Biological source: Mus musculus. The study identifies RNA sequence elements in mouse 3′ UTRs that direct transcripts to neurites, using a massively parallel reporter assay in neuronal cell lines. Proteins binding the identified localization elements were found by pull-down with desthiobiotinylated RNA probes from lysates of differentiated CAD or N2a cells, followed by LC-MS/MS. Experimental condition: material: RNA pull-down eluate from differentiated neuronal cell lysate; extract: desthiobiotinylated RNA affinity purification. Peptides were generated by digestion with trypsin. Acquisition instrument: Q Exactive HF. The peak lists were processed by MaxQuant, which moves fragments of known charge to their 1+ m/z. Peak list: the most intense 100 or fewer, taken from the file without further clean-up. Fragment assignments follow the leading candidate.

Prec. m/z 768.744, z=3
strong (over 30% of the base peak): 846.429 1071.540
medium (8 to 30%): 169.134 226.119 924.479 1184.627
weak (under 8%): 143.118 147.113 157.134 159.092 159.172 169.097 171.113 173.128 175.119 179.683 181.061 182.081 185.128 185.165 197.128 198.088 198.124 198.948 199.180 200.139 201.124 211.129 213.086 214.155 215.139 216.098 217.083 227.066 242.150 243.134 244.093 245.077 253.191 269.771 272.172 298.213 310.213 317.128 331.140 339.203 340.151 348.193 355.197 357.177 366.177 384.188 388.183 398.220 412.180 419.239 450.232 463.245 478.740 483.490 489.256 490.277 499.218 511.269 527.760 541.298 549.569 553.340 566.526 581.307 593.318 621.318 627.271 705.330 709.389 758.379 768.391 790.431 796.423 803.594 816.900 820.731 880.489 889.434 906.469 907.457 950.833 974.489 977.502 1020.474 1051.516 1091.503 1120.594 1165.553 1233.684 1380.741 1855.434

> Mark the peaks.
mz,ion
175.119,y(1)
272.172,y(2)
419.239,y(3)
490.277,y(4)
621.318,y(5)
846.429,y(7)
974.489,y(8)
1071.540,y(9)
1184.627,y(10)
1380.741,y(12)
185.128,b(2)
298.213,b(3)
541.298,b(5)
709.389,b(7)
796.423,b(8)
924.479,b(9)
1120.594,b(11)
1233.684,b(12)
527.760,y(9)-17^2+
906.469,b(9)-18
907.457,b(9)-17
157.134,a(2)
169.097,int. PA
169.134,int. PV-28
197.128,int. PV
198.088,int. SQ-18
198.124,int. QP-28
213.086,int. DP
214.155,int. LQ-28
216.098,int. SQ
226.119,int. QP
242.150,int. LQ
244.093,int. QD
310.213,int. PVL
339.203,int. LPQ
357.177,int. LQD
384.188,int. PASQ
412.180,int. QDPA

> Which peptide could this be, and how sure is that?
ALLQDPASQPVLPQPQMAFPR
ID confidence: 0.99

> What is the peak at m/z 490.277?
The annotation at m/z 490.277 is y(4), which stands for the last 4 residues (AFPR), charge 1+.